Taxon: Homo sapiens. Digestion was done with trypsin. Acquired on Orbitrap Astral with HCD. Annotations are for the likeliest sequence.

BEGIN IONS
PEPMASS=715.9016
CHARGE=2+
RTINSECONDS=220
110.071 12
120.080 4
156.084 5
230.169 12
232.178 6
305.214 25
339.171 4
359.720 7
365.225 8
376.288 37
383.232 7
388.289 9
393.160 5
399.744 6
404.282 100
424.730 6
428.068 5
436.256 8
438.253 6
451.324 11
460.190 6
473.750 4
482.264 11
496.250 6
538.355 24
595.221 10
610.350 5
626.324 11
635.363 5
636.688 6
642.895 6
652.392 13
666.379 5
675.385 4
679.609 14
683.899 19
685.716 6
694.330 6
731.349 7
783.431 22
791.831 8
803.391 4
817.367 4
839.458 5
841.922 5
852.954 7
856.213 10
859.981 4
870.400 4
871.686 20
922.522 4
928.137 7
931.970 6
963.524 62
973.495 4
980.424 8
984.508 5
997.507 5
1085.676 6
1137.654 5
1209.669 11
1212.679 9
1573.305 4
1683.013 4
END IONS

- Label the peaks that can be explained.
  451.324,y1
538.355,y2
652.392,y3
783.431,y4
404.282,b1
635.363,y3-NH3
963.524,y6-CH4SO
376.288,a1
683.899,precursor-CH4SO++
305.214,cleaved tag

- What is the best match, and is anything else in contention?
  [TMTpro]-VPM[Oxidation]MNSK[TMTpro] - high